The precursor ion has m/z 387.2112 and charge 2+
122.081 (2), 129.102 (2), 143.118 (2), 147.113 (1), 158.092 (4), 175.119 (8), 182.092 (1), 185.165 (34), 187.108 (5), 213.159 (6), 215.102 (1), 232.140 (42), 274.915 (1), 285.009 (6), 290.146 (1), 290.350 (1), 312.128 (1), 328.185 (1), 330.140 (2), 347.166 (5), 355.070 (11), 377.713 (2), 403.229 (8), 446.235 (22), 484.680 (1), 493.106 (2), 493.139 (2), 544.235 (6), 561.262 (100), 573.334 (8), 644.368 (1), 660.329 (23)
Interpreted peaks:
158.092  y(1)-17
175.119  y(1)
185.165  a(2)
187.108  internal-VD-28
213.159  b(2)
215.102  internal-VD
232.140  y(2)
328.185  b(3)
330.140  y(3)-17
347.166  y(3)
446.235  y(4)
544.235  y(5)-17
561.262  y(5)
660.329  y(6)
Ranked matches:
* LVDVDGR	0.99
Modifications: none | Precursor mass error: -0.1 ppm | Share of listed intensity explained: 83% | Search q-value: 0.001 | Order taken from the database: none

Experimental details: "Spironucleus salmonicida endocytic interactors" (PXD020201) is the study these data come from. The analysed material came from Spironucleus salmonicida. Sample conditions: extract: native anti-HA co-immunoprecipitation eluate. The proteins were cleaved with trypsin. Data acquired on Orbitrap Fusion Lumos.